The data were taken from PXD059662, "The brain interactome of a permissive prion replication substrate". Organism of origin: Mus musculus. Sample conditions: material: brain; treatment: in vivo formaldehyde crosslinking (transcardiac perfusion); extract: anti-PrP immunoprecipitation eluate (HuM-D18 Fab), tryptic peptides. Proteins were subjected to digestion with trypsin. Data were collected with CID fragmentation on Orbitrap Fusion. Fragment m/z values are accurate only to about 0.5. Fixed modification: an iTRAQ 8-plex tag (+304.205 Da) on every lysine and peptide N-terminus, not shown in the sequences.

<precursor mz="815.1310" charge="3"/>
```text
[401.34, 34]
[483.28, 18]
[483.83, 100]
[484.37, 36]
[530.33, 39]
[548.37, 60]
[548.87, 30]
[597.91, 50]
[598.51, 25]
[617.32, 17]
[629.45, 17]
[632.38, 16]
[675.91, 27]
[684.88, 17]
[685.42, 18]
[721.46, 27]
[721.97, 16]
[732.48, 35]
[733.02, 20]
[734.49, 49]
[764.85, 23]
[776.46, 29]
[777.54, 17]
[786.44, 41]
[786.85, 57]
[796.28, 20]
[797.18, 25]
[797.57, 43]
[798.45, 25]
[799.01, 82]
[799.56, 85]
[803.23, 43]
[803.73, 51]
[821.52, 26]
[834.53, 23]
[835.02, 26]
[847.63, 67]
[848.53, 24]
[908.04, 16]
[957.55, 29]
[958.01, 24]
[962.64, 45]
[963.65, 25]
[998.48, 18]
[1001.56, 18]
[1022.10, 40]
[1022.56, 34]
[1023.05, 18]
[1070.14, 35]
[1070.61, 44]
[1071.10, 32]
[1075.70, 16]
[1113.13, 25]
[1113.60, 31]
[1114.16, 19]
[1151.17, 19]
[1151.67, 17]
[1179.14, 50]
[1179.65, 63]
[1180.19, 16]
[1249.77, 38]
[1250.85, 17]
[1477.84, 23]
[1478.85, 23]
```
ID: KNDEVSSLDAFLDLIR
Assignment confidence: 0.99
Chemical formula: C94[13C]14H179N27[15N]2O34; Monoisotopic mass: 2442.3580 Da; Error: +5.4 ppm; Share of listed intensity explained: 38%; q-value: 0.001; Protein: Excitatory amino acid transporter 2 (Slc1a2, P43006); Protein's organism: Mus musculus
Annotated peaks:
* 401.34 = y3
* 483.83 = b3(2+)
* 548.37 = b4(2+)
* 597.91 = b5(2+)
* 629.45 = y5
* 684.88 = b7(2+)
* 776.46 = y6
* 777.54 = y6 M+1
* 797.18 = y14(2+)
* 799.01 = b9(2+)
* 834.53 = b10(2+) or b2-NH3
* 847.63 = y7
* 848.53 = y7 M+1
* 908.04 = b11(2+)
* 962.64 = y8
* 963.65 = y8 M+1
* 1022.10 = b13(2+)
* 1075.70 = y9
* 1249.77 = y11
* 1250.85 = y11 M+1
* 1477.84 = y13
* 1478.85 = y13 M+1